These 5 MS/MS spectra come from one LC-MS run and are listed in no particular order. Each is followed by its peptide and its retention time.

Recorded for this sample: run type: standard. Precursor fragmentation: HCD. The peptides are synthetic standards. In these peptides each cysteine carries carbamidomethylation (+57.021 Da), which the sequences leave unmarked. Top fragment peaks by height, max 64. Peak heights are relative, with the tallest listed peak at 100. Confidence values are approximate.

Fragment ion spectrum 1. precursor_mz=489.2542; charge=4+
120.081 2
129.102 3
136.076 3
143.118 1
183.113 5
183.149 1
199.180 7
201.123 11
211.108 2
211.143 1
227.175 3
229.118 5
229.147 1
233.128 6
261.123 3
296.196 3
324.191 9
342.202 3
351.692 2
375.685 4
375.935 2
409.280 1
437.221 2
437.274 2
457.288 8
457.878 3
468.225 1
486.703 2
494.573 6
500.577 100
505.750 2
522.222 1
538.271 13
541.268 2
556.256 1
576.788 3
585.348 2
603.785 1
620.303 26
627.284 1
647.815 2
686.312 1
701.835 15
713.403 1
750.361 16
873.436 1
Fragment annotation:
m/z 457.288: y4
m/z 229.147: y4 2+
m/z 585.348: y6
m/z 713.403: y7
m/z 873.436: y8
m/z 437.221: y8 2+
m/z 505.750: y9 2+
m/z 541.268: y10 2+
m/z 576.788: y11 2+
m/z 620.303: y12 2+
m/z 701.835: y13 2+
m/z 468.225: y13 3+
m/z 750.361: y14 2+
m/z 500.577: y14 3+
m/z 538.271: y15 3+
m/z 229.118: b2
m/z 342.202: b3
m/z 129.102: y1-H2O
m/z 211.108: b2-H2O
m/z 324.191: b3-H2O
m/z 437.274: b4-H2O
m/z 201.123: a2
m/z 183.149: int(LP-CO)
m/z 199.180: int(IL-CO)
m/z 211.143: int(LP)
m/z 227.175: int(IL)
m/z 233.128: int(PY-CO)
m/z 261.123: int(PY)
m/z 627.284: int(PYSAAH)
m/z 136.076: Y immonium
Peptide candidates: {"EVILPYSAAHCQGAPGRK": "high"}
RT (min): 27.6

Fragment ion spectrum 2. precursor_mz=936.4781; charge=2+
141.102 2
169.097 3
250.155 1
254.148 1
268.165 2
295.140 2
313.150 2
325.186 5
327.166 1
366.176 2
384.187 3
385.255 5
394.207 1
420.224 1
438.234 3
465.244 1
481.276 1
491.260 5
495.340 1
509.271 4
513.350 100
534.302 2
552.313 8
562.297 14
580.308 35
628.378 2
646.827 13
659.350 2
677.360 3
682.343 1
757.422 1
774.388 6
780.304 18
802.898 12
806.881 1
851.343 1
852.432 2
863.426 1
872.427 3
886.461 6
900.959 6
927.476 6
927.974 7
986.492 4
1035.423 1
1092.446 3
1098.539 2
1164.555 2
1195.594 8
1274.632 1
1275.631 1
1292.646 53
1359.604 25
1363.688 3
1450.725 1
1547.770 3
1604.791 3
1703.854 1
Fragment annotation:
m/z 513.350: y4
m/z 628.378: y5
m/z 757.422: y6
m/z 886.461: y7
m/z 1098.539: y9
m/z 1195.594: y10
m/z 1292.646: y11
m/z 646.827: y11 2+
m/z 1363.688: y12
m/z 682.343: y12 2+
m/z 1450.725: y13
m/z 1547.770: y14
m/z 774.388: y14 2+
m/z 1604.791: y15
m/z 802.898: y15 2+
m/z 1703.854: y16
m/z 852.432: y16 2+
m/z 900.959: y17 2+
m/z 169.097: b2
m/z 268.165: b3
m/z 325.186: b4
m/z 509.271: b6
m/z 580.308: b7
m/z 677.360: b8
m/z 986.492: b11
m/z 1359.604: b14
m/z 806.881: b16 2+
m/z 863.426: b17 2+
m/z 495.340: y4-H2O
m/z 1274.632: y11-H2O
m/z 1275.631: y11-NH3
m/z 250.155: b3-H2O
m/z 491.260: b6-H2O
m/z 562.297: b7-H2O
m/z 659.350: b8-H2O
m/z 141.102: a2
m/z 481.276: a6
m/z 552.313: a7
m/z 927.476: prec-H2O 2+
m/z 254.148: int(PVG)
m/z 313.150: int(GPSA)
m/z 438.234: int(PVGPS)
m/z 927.974: prec-H2O 2+ 13C
Peptide candidates: {"APVGPSAPPPDEEDPRLK": "high"}
RT (min): 25.8

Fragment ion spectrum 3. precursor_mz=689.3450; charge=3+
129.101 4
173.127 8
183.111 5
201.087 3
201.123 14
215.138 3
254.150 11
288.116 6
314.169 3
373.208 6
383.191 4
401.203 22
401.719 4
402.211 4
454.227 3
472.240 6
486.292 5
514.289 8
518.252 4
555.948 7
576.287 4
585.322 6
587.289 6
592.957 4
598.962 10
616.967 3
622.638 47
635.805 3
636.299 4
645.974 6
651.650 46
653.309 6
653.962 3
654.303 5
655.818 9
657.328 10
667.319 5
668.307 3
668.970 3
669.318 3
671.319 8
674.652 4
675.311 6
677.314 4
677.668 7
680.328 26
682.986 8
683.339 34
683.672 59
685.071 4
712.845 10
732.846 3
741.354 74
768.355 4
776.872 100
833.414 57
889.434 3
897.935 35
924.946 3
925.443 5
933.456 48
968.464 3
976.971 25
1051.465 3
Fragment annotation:
m/z 401.719: y6 2+
m/z 587.289: y9 2+
m/z 655.818: y10 2+
m/z 712.845: y11 2+
m/z 741.354: y12 2+
m/z 776.872: y13 2+
m/z 833.414: y14 2+
m/z 897.935: y15 2+
m/z 598.962: y15 3+
m/z 933.456: y16 2+
m/z 622.638: y16 3+
m/z 976.971: y17 2+
m/z 651.650: y17 3+
m/z 201.123: b2
m/z 401.203: b4
m/z 514.289: b5
m/z 585.322: b6
m/z 732.846: y12-NH3 2+
m/z 768.355: y13-NH3 2+
m/z 889.434: y15-NH3 2+
m/z 924.946: y16-NH3 2+
m/z 968.464: y17-NH3 2+
m/z 183.111: b2-H2O
m/z 254.150: b3-H2O
m/z 383.191: b4-H2O
m/z 680.328: b13-H2O 2+
m/z 173.127: a2
m/z 373.208: a4
m/z 486.292: a5
m/z 683.339: prec-H2O 3+
m/z 683.672: prec-NH3 3+
m/z 201.087: int(AE)
m/z 215.138: int(LT)
m/z 288.116: int(SAE)
m/z 314.169: int(AEL)
m/z 472.240: int(QELT)
m/z 925.443: y16-NH3 2+ 13C
Peptide candidates: {"LSAELAGNHNQELTPCRR": "high"}
RT (min): 24.3

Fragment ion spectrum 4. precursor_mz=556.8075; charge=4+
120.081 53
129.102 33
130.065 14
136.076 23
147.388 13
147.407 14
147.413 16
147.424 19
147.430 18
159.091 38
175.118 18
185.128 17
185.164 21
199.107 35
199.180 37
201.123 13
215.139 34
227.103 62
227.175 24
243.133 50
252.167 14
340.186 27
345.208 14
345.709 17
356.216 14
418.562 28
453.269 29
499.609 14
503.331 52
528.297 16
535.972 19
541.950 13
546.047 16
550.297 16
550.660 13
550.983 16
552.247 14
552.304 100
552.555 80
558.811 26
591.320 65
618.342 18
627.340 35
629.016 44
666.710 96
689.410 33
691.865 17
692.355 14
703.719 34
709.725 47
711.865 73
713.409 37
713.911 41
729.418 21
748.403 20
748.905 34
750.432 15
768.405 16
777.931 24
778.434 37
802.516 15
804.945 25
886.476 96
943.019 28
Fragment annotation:
m/z 175.118: y1
m/z 503.331: y4
m/z 252.167: y4 2+
m/z 689.410: y5
m/z 345.208: y5 2+
m/z 558.811: y9 2+
m/z 627.340: y10 2+
m/z 418.562: y10 3+
m/z 691.865: y11 2+
m/z 748.403: y12 2+
m/z 804.945: y13 2+
m/z 886.476: y14 2+
m/z 591.320: y14 3+
m/z 943.019: y15 2+
m/z 629.016: y15 3+
m/z 666.710: y16 3+
m/z 709.725: y17 3+
m/z 227.103: b2
m/z 340.186: b3
m/z 453.269: b4
m/z 729.418: b6
m/z 711.865: b12 2+
m/z 768.405: b13 2+
m/z 550.297: y9-NH3 2+
m/z 199.107: a2
m/z 552.304: prec-H2O 4+
m/z 552.555: prec-NH3 4+
m/z 199.180: int(LI-CO)
m/z 201.123: int(TV)
m/z 215.139: int(EL-CO)
m/z 227.175: int(LI)
m/z 243.133: int(EL)
m/z 356.216: int(ELI)
m/z 136.076: Y immonium
m/z 159.091: W immonium
m/z 748.905: y12 2+ 13C
Peptide candidates: {"PELIYLLEHGQELWTVKR": "high"}
RT (min): 53.7

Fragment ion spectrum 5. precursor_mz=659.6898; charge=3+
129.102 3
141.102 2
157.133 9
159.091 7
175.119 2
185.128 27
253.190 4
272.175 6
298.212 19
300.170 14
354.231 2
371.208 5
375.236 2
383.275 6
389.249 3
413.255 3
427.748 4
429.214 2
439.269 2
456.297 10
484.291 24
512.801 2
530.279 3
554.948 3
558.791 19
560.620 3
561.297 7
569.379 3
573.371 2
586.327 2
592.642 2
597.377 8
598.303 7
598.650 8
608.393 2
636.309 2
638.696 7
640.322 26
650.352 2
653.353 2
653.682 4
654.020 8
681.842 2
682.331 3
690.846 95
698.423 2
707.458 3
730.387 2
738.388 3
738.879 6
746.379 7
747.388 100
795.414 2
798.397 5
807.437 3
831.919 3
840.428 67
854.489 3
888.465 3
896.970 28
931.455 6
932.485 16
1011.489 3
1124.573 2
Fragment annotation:
m/z 175.119: y1
m/z 375.236: y3
m/z 561.297: y5
m/z 746.379: y7
m/z 931.455: y9
m/z 530.279: y10 2+
m/z 558.791: y11 2+
m/z 640.322: y12 2+
m/z 690.846: y13 2+
m/z 747.388: y14 2+
m/z 840.428: y15 2+
m/z 560.620: y15 3+
m/z 896.970: y16 2+
m/z 932.485: y17 2+
m/z 185.128: b2
m/z 298.212: b3
m/z 484.291: b4
m/z 597.377: b5
m/z 698.423: b6
m/z 681.842: y13-H2O 2+
m/z 682.331: y13-NH3 2+
m/z 738.388: y14-H2O 2+
m/z 738.879: y14-NH3 2+
m/z 831.919: y15-NH3 2+
m/z 157.133: a2
m/z 456.297: a4
m/z 569.379: a5
m/z 653.682: prec-H2O 3+
m/z 654.020: prec-NH3 3+
m/z 272.175: int(LW-CO)
m/z 300.170: int(LW)
m/z 371.208: int(ALW)
m/z 413.255: int(LWI)
m/z 159.091: W immonium
Peptide candidates: {"IALWITYGKGQGQGESLR": "high"}
RT (min): 41.0